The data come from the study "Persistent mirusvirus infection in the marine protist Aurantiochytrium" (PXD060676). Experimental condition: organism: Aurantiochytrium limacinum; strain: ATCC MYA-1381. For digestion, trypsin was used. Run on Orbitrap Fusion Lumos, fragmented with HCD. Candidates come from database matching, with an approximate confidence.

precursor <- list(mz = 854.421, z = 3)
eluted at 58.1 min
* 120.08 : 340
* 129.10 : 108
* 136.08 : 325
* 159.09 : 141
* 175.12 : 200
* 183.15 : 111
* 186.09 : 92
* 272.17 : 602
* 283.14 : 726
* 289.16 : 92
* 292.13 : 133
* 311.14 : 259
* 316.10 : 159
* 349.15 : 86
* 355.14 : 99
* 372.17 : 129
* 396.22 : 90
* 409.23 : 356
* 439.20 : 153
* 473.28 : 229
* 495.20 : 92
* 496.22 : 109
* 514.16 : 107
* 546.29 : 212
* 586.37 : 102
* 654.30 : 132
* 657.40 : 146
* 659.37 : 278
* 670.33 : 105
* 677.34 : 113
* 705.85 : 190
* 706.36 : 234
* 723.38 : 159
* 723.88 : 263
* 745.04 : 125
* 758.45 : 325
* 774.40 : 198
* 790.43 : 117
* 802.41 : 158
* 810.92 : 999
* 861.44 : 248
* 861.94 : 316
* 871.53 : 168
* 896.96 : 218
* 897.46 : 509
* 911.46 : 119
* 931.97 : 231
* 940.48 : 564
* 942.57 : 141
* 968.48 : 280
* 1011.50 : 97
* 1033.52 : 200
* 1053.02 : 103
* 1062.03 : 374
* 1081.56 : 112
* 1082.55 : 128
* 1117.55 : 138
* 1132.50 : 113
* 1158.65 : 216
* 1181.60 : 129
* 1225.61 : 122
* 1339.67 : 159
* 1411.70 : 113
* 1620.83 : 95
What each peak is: 175.12: y1, 272.17: y2, 409.23: y3, 546.29: y4, 659.37: y5, 774.40: y6, 911.46: y7, 968.48: y8, 1081.56: y9, 1225.61: y11, 1339.67: y12, 670.33: y12++, 705.85: y13++, 1620.83: y15, 810.92: y15++, 861.44: y16++, 896.96: y17++, 940.48: y18++, 1033.52: y19++, 1062.03: y20++, 311.14: b2, 439.20: b3, 496.22: b4, 802.41: y15-NH3++, 931.97: y18-NH3++, 1053.02: y20-H2O++, 1117.55: y21-NH3++, 283.14: a2, 186.09: int QG, 292.13: int YQ, 349.15: int YQG, 372.17: int QGW, 396.22: int PIAN, 120.08: immonium F, 136.08: immonium Y, 159.09: immonium W, 706.36: y13++ M+1, 861.94: y16++ M+1
What it could be:
1. FYQGWSATPIANGSLGHDIHHPR | 99%
Modifications: none
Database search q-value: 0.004
Observed mass: 2560.241 Da
Specificity: one end was not made by the enzyme
Residues whose order the peaks leave open: F1-Y2, P9-I10, G13-S14